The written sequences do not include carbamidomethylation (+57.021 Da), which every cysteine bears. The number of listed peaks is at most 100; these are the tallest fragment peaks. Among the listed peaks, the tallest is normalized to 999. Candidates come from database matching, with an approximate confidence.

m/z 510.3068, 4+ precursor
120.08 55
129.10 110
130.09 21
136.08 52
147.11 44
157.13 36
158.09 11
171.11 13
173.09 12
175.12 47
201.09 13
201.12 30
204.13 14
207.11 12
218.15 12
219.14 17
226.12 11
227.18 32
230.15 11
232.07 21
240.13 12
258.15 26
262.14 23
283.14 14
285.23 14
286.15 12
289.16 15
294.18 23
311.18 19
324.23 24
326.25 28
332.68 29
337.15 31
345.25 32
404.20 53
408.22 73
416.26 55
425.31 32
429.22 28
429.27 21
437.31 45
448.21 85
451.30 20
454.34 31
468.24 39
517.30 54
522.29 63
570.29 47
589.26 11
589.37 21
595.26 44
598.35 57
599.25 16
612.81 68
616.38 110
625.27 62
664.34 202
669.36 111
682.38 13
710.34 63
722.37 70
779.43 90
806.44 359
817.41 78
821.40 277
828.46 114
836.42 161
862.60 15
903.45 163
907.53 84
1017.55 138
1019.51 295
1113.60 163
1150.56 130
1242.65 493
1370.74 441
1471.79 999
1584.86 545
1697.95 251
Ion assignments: y1-17 = 158.09, y1 = 175.12, VT internal = 201.12, LL internal = 227.18, TK internal = 230.15, KE internal = 258.15, y3-17 = 286.15, b3-17 = 324.23, VLL internal = 326.25, y4 = 416.26, b4-17 = 437.31, b4 = 454.34, y5 = 517.30, y11-18^2+ = 612.81, y6 = 616.38, y8 = 828.46, y10 = 1113.60, y11 = 1242.65, y12 = 1370.74, y13 = 1471.79, y14 = 1584.86, y15 = 1697.95
Hits:
1) KVLLITKEERPDVTLAGR	high, 99%
Mods: none | Molecular formula: C90H160N26O27 | Calculated monoisotopic mass: 2037.1946 Da | Precursor mass error: +1.7 ppm | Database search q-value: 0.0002 | Protein: Large ribosomal subunit protein uL4c (CHLRE_11g479500v5, Q84U22) | Measured neutral mass: 2037.198 Da | Order not fixed by the main ion series: K1-L3, E9-R10, P11-D12, L15-G17

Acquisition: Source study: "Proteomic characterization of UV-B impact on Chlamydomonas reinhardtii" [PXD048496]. In terms of species, the sample is from Chlamydomonas reinhardtii. Cells disrupted with glass beads; membrane-enriched pellet solubilized in SDS/Laemmli, stacked in NuPAGE gel, in-gel trypsin digestion; nanoLC-MS/MS on a C18 column with 120-min gradient, Q Exactive HF, label-free. Digestion enzyme: trypsin. Instrument | Q Exactive HF.